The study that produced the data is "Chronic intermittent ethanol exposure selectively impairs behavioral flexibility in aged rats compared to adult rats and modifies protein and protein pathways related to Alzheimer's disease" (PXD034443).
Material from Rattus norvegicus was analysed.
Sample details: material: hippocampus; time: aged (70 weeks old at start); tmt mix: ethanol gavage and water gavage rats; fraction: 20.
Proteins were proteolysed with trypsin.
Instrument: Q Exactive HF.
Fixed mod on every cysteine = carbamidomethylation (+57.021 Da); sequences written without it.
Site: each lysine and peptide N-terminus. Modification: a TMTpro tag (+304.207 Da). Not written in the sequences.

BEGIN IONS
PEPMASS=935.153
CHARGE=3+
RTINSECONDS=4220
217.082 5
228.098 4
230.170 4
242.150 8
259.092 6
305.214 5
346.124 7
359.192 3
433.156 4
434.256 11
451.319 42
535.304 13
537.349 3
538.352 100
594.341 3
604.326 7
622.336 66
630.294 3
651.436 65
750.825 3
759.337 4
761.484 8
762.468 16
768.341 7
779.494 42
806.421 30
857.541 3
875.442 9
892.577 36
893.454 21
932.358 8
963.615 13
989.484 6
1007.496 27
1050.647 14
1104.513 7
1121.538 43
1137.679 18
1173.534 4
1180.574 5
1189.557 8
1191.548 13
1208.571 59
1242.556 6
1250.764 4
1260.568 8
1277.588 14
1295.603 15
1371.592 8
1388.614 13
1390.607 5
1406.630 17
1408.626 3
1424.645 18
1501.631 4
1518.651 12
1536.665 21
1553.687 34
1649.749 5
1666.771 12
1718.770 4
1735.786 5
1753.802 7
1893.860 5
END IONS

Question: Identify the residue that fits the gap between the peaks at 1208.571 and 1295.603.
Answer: The two peaks differ by 87.032; this matches serine (S), residue mass 87.032.

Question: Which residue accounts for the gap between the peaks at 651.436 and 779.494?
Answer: The peaks are 128.058 apart, matching glutamine (Q) with residue mass 128.059.

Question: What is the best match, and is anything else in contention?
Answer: ETSPSSNNSSEELSSALQLSK [0.99]

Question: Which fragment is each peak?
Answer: 217.08 is internal SE, 242.15 is internal LQ, 259.09 is internal EE, 305.21 is whole tag, 346.12 is internal SEE, 359.19 is internal LSSA, 433.16 is internal SSEE, 434.26 is b_1, 451.32 is y_1, 535.30 is b_2, 538.35 is y_2, 594.34 is a_3, 604.33 is b_3-H2O, 622.34 is b_3, 651.44 is y_3, 761.48 is y_4-H2O, 762.47 is y_4-NH3, 779.49 is y_4, 806.42 is b_5, 875.44 is b_6-H2O, 892.58 is y_5, 893.45 is b_6, 963.62 is y_6, 989.48 is b_7-H2O, 1007.50 is b_7, 1050.65 is y_7, 1104.51 is b_8-NH3, 1121.54 is b_8, 1137.68 is y_8, 1180.57 is a_9, 1191.55 is b_9-NH3, 1208.57 is b_9, 1250.76 is y_9, 1277.59 is b_10-H2O, 1295.60 is b_10, 1406.63 is b_11-H2O, 1424.65 is b_11, 1536.67 is b_12-NH3, 1553.69 is b_12, 1649.75 is b_13-NH3, 1666.77 is b_13, 1735.79 is b_14-H2O, 1753.80 is b_14, 1893.86 is b_16-H2O

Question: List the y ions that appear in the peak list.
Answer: y1, y2, y3, y4, y5, y6, y7, y8 and y9.